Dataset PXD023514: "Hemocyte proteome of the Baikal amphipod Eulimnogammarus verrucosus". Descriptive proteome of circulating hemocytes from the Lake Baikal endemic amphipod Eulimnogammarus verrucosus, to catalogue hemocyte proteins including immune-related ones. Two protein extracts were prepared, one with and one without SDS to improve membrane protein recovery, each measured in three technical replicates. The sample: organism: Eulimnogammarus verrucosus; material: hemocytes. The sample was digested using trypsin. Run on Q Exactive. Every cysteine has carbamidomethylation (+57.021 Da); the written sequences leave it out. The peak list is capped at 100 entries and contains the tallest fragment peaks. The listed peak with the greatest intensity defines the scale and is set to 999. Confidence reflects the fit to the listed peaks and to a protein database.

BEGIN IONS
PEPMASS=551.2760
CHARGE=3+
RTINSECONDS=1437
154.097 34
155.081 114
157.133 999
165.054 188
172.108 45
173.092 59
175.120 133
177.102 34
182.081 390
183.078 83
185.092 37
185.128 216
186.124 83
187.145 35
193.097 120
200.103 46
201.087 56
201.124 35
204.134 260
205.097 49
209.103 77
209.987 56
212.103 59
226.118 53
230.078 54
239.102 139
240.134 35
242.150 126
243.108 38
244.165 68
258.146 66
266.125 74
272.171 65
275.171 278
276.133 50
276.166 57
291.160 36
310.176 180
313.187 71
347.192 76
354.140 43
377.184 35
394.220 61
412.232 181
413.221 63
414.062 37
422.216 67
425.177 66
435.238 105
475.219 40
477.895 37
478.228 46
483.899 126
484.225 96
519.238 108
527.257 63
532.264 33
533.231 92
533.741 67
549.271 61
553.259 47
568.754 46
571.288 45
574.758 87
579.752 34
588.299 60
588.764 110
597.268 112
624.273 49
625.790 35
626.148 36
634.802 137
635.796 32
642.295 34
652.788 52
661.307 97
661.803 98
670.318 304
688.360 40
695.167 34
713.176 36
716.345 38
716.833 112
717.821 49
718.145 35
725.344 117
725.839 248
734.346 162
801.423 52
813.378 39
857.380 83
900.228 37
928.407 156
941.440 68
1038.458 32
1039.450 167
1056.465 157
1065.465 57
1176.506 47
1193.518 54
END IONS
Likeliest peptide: AIQAGNGIRDEDHAGK
Match confidence: 0.99
PTMs: none
Calculated mass: 1650.8074 Da
Explained intensity: 38%
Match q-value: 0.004
What each peak is: a2 (157.133) | y13++ (670.318) | y3 (275.171) | y2 (204.134) | y14-NH3++ (725.839) | b2 (185.128) | y4 (412.232) | y14++ (734.346) | y12++ (634.802) | y14-H2O++ (725.344) | y13-NH3++ (661.803) | y2-H2O (186.124) | internal-HAG (266.125) | b3 (313.187) | y3-NH3 (258.146) | y5 (527.257) | y4-H2O (394.220) | y10++ (549.271) | internal-AGN (243.108)